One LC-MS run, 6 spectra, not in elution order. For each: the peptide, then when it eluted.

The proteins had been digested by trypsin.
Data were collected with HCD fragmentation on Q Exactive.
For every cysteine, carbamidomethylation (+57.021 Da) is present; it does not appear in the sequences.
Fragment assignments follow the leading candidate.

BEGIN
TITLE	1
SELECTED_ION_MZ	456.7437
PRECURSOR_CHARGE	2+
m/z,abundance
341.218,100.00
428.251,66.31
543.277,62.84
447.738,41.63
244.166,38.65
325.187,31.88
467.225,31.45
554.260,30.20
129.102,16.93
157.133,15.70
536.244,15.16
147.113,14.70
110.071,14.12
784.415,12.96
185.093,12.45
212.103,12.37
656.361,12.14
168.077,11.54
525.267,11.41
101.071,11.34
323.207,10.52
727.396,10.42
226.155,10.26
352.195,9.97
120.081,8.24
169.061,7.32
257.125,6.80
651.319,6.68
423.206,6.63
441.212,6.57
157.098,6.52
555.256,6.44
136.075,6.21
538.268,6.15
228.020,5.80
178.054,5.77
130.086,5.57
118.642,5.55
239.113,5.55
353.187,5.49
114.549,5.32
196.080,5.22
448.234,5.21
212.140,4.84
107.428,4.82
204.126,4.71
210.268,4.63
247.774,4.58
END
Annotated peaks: 147.113 y1 +K | 244.166 y2 +P | 341.218 y3 +P | 428.251 y4 +S | 543.277 y5 +D | 656.361 y6 +I | 727.396 y7 +A | 784.415 y8 +G | 257.125 b3 +QGA | 129.102 y1-H2O | 130.086 y1-NH3 | 226.155 y2-H2O | 323.207 y3-H2O | 525.267 y5-H2O | 168.077 b2-H2O | 169.061 b2-NH3 | 239.113 b3-H2O | 352.195 b4-H2O | 467.225 b5-H2O | 554.260 b6-H2O | 101.071 a1 | 447.738 parent-H2O^2+ | 448.234 parent-NH3^2+ | 157.098 internal-SP-CO | 185.093 internal-SP
Candidate: QGAIDSPPK, near certain, 99%
RT (min): 27.2

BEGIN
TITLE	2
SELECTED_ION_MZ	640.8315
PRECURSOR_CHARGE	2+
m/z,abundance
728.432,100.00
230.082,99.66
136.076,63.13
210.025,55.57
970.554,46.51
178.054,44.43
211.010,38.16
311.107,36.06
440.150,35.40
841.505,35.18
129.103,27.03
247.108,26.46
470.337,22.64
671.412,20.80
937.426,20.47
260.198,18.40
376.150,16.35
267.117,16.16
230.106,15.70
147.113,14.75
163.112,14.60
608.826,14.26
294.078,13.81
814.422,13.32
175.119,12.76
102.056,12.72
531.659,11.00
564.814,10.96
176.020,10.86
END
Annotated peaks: 147.113 y1 +K | 260.198 y2 +L | 470.337 y4 +PI | 671.412 y7 +GGS | 728.432 y8 +G | 970.554 y10 +EI | 311.107 b2 +YM(ox) | 440.150 b3 +E | 129.103 y1-H2O | 247.108 b2-CH4SO | 376.150 b3-CH4SO | 102.056 E immonium | 136.076 Y immonium
Candidate: YM(ox)EIGGGSPILK, near certain, 99%
RT (min): 40.9

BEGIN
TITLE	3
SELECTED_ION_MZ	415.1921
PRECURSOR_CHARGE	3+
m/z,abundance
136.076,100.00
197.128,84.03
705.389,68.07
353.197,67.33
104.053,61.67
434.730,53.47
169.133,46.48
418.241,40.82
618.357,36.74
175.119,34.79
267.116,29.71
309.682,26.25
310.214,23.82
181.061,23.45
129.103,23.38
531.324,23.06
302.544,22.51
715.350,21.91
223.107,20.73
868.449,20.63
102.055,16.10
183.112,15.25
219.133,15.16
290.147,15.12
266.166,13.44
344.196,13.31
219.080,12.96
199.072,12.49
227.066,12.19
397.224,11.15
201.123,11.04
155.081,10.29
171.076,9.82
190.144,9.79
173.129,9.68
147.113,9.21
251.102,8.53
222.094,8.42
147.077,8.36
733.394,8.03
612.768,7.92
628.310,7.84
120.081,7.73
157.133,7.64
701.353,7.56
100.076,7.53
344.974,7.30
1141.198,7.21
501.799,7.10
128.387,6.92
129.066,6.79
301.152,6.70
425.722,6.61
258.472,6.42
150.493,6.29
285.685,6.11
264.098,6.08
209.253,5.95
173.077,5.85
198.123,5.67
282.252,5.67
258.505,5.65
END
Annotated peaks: 175.119 y1 +R | 290.147 y2 +D | 418.241 y3 +K | 531.324 y4 +L | 266.166 y4^2+ | 618.357 y5 +S | 309.682 y5^2+ | 705.389 y6 +S | 353.197 y6^2+ | 868.449 y7 +Y | 434.730 y7^2+ | 344.196 y6-H2O^2+ | 425.722 y7-H2O^2+ | 227.066 b2-H2O | 102.055 a1 | 173.129 internal-SL-CO | 183.112 internal-SL-H2O | 201.123 internal-SL | 223.107 internal-YS-CO | 251.102 internal-YS | 104.053 M immonium | 136.076 Y immonium
Candidate: EDMYSSLKDR, near certain, 99%
RT (min): 33.2

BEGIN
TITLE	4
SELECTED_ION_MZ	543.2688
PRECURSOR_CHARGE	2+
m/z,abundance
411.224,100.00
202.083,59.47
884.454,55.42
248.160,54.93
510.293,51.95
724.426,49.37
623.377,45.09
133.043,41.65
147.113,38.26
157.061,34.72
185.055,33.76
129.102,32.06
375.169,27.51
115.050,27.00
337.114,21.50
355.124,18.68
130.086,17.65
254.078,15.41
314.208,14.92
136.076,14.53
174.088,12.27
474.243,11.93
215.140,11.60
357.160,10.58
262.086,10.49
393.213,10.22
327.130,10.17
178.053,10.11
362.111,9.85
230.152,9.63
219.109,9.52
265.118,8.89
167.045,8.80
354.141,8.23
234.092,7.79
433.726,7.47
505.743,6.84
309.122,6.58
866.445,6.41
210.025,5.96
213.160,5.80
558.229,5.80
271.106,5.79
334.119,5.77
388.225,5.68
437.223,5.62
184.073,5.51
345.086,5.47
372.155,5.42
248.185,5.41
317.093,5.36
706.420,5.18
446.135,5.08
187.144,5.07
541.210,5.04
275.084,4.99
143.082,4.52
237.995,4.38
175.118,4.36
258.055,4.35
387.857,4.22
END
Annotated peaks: 147.113 y1 +K | 248.160 y2 +T | 411.224 y3 +Y | 510.293 y4 +V | 623.377 y5 +L | 724.426 y6 +T | 884.454 y7 +C | 202.083 b2 +SN | 362.111 b3 +C | 129.102 y1-H2O | 130.086 y1-NH3 | 230.152 y2-H2O | 393.213 y3-H2O | 706.420 y6-H2O | 866.445 y7-H2O | 433.726 y7-H2O^2+ | 184.073 b2-H2O | 185.055 b2-NH3 | 345.086 b3-NH3 | 446.135 b4-NH3 | 558.229 b5-H2O | 174.088 a2 | 334.119 a3 | 187.144 internal-TL-CO | 213.160 internal-LV | 215.140 internal-TL | 234.092 internal-CT-CO | 262.086 internal-CT | 265.118 internal-YT | 314.208 internal-TLV | 357.160 internal-CTL-H2O | 375.169 internal-CTL | 133.043 C(cam) immonium | 136.076 Y immonium
Candidate: SNCTLVYTK, near certain, 99%
RT (min): 32.3

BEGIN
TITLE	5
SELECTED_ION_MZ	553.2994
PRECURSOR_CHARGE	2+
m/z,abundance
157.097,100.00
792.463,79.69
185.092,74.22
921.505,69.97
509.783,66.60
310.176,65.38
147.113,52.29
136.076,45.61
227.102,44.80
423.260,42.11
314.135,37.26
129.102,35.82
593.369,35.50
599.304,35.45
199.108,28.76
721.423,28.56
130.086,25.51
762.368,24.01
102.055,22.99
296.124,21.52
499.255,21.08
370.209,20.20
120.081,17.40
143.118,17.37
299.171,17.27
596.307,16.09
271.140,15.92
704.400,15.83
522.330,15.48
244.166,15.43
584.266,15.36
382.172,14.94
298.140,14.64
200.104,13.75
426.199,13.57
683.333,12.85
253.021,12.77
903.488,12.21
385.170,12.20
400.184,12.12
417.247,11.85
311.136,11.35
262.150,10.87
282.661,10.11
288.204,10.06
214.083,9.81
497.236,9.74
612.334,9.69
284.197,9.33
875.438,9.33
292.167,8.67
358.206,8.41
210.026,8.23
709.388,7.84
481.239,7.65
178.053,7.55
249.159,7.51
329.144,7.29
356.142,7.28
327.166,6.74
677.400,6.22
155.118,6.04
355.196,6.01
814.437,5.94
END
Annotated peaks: 147.113 y1 +K | 310.176 y2 +Y | 423.260 y3 +I | 522.330 y4 +V | 593.369 y5 +A | 721.423 y6 +Q | 792.463 y7 +A | 921.505 y8 +E | 509.783 y9^2+ +P | 185.092 b2 +SP | 314.135 b3 +E | 385.170 b4 +A | 584.266 b6 +QA | 683.333 b7 +V | 129.102 y1-H2O | 130.086 y1-NH3 | 292.167 y2-H2O | 704.400 y6-NH3 | 903.488 y8-H2O | 296.124 b3-H2O | 157.097 a2 | 199.108 internal-PE-CO | 200.104 internal-AQ | 227.102 internal-PE | 271.140 internal-AQA | 284.197 internal-AVI | 298.140 internal-PEA | 299.171 internal-QAV | 311.136 internal-EAQ-H2O | 329.144 internal-EAQ | 370.209 internal-AQAV | 400.184 internal-EAQA | 426.199 internal-PEAQ | 497.236 internal-PEAQA | 596.307 internal-PEAQAV | 102.055 E immonium | 136.076 Y immonium
Candidate: SPEAQAVIYK, near certain, 99%
RT (min): 34.1

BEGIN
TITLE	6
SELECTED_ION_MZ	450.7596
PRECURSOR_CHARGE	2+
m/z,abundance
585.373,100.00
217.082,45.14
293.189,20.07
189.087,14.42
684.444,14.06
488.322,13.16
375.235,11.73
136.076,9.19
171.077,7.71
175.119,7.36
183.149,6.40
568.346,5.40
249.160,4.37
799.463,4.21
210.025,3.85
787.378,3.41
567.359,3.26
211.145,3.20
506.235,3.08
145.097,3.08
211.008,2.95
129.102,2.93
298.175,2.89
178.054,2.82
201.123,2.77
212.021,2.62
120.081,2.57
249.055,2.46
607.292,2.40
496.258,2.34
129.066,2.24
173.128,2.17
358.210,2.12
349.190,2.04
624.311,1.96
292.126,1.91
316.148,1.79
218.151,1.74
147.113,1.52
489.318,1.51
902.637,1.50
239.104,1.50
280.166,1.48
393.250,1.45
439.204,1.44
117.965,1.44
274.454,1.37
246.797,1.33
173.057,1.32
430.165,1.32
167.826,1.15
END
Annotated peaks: 175.119 y1 +R | 375.235 y3 +SI | 488.322 y4 +L | 585.373 y5 +P | 293.189 y5^2+ | 684.444 y6 +V | 799.463 y7 +D | 217.082 b2 +TD | 316.148 b3 +V | 358.210 y3-NH3 | 567.359 y5-H2O | 568.346 y5-NH3 | 189.087 a2 | 173.128 internal-LS-CO | 183.149 internal-PL-CO | 201.123 internal-LS | 211.145 internal-PL | 280.166 internal-PLS-H2O | 298.175 internal-PLS
Candidate: TDVPLSIR, near certain, 99%
RT (min): 40.4